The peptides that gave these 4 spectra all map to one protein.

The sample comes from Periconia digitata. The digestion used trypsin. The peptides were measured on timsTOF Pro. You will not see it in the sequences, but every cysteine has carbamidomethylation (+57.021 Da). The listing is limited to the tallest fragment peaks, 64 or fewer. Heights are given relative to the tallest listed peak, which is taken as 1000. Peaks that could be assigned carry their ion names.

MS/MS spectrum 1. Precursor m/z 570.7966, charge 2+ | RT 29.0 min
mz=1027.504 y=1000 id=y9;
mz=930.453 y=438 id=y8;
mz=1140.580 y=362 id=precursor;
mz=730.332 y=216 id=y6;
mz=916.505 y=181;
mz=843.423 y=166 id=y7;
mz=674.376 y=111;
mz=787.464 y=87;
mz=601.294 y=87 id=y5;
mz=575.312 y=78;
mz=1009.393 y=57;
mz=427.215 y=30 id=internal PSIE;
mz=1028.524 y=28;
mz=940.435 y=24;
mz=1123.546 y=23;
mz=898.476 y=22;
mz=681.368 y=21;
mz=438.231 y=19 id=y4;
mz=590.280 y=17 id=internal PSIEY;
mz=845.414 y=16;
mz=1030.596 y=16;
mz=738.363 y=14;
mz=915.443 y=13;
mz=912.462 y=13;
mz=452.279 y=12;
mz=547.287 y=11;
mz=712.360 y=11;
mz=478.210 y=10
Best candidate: IPSIEYFGSK - almost certain

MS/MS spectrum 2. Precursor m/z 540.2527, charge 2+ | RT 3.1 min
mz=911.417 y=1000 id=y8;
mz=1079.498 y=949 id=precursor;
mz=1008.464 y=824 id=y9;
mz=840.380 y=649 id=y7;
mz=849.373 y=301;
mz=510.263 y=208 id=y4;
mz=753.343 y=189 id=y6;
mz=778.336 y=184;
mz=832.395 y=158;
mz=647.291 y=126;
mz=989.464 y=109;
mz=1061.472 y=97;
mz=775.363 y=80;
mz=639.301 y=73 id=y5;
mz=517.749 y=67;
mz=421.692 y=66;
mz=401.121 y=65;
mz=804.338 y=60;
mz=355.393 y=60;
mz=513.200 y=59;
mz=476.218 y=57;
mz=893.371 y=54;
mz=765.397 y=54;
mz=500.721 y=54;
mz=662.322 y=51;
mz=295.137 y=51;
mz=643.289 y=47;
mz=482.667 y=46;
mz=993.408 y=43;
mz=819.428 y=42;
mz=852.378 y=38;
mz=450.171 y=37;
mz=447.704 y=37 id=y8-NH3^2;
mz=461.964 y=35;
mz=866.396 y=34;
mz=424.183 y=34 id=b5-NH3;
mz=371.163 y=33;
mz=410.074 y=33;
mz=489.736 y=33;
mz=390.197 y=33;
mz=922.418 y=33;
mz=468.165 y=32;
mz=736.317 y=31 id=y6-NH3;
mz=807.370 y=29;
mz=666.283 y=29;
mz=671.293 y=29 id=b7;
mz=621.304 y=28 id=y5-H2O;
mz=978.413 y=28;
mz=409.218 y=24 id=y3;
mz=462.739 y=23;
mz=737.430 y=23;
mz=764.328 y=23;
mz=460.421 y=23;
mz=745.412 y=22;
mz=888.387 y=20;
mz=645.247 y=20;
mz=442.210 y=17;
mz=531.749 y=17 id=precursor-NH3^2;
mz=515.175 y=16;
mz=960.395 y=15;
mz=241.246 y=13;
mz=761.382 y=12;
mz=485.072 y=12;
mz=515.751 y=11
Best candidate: APASNETYAR - almost certain

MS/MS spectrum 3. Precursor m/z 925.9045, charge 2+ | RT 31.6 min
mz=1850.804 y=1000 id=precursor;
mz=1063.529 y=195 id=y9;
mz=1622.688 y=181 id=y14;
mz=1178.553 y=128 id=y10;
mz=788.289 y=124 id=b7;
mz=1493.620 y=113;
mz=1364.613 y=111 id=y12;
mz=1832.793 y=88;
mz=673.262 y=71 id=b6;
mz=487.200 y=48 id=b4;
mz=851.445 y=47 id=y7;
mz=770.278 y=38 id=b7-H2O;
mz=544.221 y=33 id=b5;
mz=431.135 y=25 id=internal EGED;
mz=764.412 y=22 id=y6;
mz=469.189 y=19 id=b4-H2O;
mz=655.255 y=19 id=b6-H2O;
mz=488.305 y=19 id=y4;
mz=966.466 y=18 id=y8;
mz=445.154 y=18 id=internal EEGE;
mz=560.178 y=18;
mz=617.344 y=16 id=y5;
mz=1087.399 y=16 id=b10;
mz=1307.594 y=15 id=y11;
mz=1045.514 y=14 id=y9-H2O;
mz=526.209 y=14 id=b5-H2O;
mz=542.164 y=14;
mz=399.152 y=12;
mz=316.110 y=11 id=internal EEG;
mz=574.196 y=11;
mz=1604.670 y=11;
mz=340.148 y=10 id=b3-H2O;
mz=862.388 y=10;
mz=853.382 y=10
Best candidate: EVEEGEDPDSFEEVLK - almost certain

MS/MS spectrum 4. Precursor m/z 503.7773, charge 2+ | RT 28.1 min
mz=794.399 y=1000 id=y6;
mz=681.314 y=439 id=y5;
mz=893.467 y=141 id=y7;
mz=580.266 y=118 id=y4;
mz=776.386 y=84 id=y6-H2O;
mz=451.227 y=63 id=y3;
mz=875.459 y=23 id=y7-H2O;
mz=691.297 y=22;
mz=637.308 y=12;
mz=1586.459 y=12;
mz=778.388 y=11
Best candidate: LVLTEFER - almost certain

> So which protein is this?
Fatty acid synthase subunit beta (PDIGIT_LOCUS13349, A0A9W4UNV6).